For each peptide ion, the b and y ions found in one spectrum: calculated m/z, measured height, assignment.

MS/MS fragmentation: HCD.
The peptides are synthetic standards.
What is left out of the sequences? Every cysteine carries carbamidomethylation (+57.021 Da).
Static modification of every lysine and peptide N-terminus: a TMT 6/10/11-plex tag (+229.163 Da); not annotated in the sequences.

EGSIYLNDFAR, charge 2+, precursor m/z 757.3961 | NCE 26
393.224 / 1.00 y3
1121.568 / 0.90 b8
175.119 / 0.60 y1
359.213 / 0.29 b1
1339.673 / 0.28 b10
1155.579 / 0.27 y10
779.414 / 0.22 b5
616.350 / 0.17 b4
892.498 / 0.16 b6
898.442 / 0.14 y7
503.266 / 0.13 b3
508.251 / 0.07 y4
1098.558 / 0.07 y9
1268.636 / 0.07 b9
1006.541 / 0.06 b7
1011.526 / 0.06 y8
416.234 / 0.05 b2
246.156 / 0.04 y2
622.294 / 0.04 y5

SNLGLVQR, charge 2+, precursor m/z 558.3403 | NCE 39
714.435 / 1.00 b5
601.351 / 0.89 b4
175.119 / 0.79 y1
813.503 / 0.40 b6
431.245 / 0.28 b2
572.352 / 0.19 y5
941.562 / 0.18 b7
799.478 / 0.17 y7
317.202 / 0.15 b1
544.329 / 0.15 b3
685.436 / 0.11 y6
303.178 / 0.10 y2
402.246 / 0.06 y3
515.330 / 0.05 y4

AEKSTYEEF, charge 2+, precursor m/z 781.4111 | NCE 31
698.872 / 1.00 b8²⁺
634.350 / 0.95 b7²⁺
569.829 / 0.32 b6²⁺
488.297 / 0.26 b5²⁺
430.250 / 0.10 b2
301.207 / 0.08 b1
437.774 / 0.08 b4²⁺
166.086 / 0.05 y1
1132.572 / 0.05 y7
1261.615 / 0.05 y8
1267.693 / 0.03 b7
787.508 / 0.02 b3
874.540 / 0.02 b4
975.588 / 0.02 b5
1138.651 / 0.02 b6
295.129 / 0.01 y2